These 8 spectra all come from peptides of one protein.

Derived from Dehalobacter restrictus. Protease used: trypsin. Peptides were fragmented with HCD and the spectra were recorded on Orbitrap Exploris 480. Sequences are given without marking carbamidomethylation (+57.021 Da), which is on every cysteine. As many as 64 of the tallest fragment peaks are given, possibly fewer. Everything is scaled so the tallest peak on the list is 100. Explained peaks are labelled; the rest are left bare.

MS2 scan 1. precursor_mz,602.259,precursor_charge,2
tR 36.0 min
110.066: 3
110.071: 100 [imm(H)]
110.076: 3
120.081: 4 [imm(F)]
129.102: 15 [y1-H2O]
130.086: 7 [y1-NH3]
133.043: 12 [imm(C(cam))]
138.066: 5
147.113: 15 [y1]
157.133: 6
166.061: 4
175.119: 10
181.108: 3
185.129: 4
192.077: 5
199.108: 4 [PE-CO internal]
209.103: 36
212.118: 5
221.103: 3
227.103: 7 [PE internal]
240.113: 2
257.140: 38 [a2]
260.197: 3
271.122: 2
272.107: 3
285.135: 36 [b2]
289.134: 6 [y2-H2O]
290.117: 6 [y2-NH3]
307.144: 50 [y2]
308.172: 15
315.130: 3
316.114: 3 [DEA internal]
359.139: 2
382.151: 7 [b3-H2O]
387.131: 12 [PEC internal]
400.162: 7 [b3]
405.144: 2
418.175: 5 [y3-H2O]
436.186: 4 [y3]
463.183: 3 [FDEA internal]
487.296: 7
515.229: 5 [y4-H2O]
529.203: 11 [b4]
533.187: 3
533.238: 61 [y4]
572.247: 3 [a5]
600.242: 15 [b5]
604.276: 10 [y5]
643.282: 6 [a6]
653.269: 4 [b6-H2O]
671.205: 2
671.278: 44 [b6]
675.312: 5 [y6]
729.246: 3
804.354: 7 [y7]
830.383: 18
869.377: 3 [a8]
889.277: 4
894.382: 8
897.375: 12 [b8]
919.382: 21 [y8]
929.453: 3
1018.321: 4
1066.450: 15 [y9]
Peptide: HFDEAAPECK
P(correct): 99%

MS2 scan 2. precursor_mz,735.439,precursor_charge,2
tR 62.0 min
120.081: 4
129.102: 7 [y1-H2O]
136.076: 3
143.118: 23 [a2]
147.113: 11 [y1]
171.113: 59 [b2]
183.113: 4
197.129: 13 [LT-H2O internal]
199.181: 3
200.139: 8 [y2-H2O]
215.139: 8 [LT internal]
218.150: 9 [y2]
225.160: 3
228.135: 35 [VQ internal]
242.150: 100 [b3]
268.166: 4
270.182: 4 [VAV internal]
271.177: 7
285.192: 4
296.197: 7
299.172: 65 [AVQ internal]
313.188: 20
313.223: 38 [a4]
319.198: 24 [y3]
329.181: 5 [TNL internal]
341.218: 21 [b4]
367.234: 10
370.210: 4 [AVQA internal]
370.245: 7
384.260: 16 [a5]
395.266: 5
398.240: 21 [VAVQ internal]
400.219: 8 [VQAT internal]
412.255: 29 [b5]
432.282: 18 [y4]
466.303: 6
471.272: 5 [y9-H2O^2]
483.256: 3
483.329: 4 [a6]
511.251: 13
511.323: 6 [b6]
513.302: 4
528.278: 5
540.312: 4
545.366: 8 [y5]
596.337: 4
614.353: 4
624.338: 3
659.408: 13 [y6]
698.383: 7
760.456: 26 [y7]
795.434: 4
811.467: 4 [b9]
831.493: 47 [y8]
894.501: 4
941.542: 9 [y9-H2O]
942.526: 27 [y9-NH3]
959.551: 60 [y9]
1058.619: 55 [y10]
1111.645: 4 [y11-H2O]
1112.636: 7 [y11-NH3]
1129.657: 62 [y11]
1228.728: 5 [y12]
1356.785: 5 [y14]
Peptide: IGAVAVQATNLLTAK
P(correct): 99%

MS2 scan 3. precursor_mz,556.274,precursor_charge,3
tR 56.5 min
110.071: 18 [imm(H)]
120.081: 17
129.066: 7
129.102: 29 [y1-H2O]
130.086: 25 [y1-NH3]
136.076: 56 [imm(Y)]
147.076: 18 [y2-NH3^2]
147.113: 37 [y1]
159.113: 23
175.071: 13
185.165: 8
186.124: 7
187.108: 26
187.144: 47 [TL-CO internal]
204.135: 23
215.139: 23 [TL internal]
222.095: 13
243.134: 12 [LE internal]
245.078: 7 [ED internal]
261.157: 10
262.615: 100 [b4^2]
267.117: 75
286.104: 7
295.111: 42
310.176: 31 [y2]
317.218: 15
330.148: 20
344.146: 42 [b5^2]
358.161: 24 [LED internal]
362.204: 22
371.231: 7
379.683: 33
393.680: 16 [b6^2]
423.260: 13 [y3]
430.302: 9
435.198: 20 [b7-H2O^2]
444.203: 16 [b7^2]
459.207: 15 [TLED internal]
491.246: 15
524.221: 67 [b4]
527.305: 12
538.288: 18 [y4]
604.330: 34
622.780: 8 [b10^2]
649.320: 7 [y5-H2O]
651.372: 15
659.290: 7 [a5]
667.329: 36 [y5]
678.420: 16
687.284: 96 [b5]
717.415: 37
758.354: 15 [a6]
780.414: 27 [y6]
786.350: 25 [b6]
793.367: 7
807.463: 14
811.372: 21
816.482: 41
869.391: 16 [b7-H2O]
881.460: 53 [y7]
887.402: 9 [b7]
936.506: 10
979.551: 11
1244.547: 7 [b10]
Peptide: HRDDYVTLEDLYK
P(correct): 99%
Likely co-fragmented peptide: MYVIIETGGK, 2+, precursor 555.80. Ions: 204.14 [y2], 261.16 [y3], 295.11 [b2], 362.20 [y4], 491.25 [y5], 604.33 [y6], 717.42 [y7], 816.48 [y8], 979.55 [y9]

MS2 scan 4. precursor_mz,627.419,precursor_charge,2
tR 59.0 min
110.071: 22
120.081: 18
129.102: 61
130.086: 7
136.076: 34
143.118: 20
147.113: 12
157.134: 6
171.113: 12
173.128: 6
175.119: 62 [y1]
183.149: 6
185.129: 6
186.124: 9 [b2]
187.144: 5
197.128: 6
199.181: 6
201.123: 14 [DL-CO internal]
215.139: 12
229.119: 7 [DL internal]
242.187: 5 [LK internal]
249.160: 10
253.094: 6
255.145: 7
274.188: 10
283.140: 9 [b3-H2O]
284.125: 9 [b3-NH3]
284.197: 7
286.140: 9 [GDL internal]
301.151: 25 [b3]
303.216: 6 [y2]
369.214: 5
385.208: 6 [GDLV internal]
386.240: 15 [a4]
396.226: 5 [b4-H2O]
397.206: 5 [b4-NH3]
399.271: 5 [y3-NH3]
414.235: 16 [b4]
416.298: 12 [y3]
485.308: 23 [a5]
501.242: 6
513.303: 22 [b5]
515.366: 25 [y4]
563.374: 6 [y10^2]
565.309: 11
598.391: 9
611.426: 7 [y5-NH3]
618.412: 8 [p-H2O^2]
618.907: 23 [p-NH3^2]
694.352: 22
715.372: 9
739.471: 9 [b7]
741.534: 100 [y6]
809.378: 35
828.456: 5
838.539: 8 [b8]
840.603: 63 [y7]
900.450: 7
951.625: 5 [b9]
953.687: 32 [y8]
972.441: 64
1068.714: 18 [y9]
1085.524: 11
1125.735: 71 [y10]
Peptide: KGDLVLLVLKR
P(correct): 99%
Likely co-fragmented peptide: GLIYDEYINR, 2+, precursor 628.32. Ions: 171.11 [b2], 284.20 [b3], 565.31 [y4], 694.35 [y5], 809.38 [y6], 972.44 [y7], 1085.52 [y8]

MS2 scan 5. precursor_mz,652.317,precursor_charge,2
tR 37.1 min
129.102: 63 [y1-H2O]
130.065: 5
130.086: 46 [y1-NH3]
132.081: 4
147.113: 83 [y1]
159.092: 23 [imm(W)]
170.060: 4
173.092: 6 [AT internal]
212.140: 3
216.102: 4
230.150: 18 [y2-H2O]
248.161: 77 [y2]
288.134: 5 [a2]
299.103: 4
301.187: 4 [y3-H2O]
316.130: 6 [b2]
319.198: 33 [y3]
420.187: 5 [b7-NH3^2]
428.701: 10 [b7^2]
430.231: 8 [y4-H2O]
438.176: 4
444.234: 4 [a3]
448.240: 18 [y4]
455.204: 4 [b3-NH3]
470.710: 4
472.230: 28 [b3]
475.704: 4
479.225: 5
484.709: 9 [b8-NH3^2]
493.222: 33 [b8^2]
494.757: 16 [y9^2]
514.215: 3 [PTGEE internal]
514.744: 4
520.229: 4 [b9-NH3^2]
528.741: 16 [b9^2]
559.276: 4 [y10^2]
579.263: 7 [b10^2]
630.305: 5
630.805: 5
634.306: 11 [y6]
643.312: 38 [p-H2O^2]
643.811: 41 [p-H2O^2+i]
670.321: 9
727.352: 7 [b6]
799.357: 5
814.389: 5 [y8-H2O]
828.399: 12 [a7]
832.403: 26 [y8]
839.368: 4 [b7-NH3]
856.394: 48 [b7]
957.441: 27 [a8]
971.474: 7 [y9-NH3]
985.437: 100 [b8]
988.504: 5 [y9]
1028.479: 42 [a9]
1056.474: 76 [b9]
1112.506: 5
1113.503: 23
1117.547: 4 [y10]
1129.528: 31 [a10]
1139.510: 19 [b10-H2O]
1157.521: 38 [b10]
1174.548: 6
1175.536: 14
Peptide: WERPTGEEATK
P(correct): 99%

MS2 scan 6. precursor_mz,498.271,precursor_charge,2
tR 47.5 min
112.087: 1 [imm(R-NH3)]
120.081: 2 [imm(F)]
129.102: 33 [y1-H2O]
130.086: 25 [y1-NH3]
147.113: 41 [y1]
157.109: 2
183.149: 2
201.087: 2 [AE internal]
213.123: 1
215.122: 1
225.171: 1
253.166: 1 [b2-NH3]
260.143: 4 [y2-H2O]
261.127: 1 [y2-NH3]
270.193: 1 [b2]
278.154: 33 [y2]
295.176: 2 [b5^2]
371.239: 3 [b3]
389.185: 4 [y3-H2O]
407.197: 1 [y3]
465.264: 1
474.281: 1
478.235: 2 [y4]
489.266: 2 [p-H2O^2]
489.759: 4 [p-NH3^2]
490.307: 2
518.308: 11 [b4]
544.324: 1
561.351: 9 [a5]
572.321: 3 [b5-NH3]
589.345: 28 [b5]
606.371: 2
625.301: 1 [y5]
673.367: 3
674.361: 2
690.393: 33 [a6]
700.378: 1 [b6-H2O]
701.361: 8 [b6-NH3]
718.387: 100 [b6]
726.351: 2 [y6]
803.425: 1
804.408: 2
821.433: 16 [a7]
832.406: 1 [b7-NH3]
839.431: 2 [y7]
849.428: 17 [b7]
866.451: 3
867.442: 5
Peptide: RITFAEMK
P(correct): 99%

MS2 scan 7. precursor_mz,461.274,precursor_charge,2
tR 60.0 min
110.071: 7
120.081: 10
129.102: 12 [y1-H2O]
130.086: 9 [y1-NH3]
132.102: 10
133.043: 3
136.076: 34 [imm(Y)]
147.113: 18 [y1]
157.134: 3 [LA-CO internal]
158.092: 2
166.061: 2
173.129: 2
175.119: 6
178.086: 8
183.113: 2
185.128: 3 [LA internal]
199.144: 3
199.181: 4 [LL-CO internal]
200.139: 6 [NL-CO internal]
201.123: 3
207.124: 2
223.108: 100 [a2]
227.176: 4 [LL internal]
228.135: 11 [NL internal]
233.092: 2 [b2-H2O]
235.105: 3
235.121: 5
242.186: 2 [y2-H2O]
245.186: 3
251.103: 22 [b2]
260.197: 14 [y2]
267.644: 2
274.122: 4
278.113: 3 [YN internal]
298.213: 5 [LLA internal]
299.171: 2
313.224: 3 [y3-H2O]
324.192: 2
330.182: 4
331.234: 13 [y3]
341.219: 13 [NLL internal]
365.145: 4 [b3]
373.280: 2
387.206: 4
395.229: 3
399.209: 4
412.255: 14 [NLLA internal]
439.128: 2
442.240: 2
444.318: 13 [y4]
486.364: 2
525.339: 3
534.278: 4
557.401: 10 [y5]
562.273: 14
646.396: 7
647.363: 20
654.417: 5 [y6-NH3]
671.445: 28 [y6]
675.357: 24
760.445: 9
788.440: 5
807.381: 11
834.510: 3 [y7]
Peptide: SYNLLALK
P(correct): 99%

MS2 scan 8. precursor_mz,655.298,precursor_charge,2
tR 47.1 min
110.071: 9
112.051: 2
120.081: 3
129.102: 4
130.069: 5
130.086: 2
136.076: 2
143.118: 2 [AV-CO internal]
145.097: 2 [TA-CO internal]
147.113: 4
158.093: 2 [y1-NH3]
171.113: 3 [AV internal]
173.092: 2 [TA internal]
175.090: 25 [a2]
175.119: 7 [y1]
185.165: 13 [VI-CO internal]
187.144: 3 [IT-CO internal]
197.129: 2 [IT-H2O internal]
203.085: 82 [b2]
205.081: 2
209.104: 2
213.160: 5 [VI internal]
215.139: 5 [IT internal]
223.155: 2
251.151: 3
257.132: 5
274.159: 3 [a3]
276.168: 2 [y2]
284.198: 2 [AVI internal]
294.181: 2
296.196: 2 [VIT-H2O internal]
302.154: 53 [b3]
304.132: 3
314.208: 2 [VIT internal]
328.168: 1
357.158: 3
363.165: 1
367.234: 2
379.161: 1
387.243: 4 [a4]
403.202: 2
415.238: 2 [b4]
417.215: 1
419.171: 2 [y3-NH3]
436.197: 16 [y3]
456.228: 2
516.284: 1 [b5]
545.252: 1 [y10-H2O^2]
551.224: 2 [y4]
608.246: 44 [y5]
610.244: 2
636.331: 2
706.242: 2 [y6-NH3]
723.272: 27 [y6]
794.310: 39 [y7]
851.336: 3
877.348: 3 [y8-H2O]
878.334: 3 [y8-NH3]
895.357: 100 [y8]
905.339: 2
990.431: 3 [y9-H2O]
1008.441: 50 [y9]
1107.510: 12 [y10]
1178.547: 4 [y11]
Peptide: MAVITADGDCTR
P(correct): 99%

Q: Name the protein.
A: AMP-binding protein (GQ588_09185, A0A857DHM1).

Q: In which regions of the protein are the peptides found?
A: HRDDYVTLEDLYK (11-23), RITFAEMK (64-71), KGDLVLLVLKR (88-98), IGAVAVQATNLLTAK (112-126), MAVITADGDCTR (139-150), HFDEAAPECK (151-160), WERPTGEEATK (191-201), SYNLLALK (315-322).

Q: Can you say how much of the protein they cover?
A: 88 out of 562 residues (16%).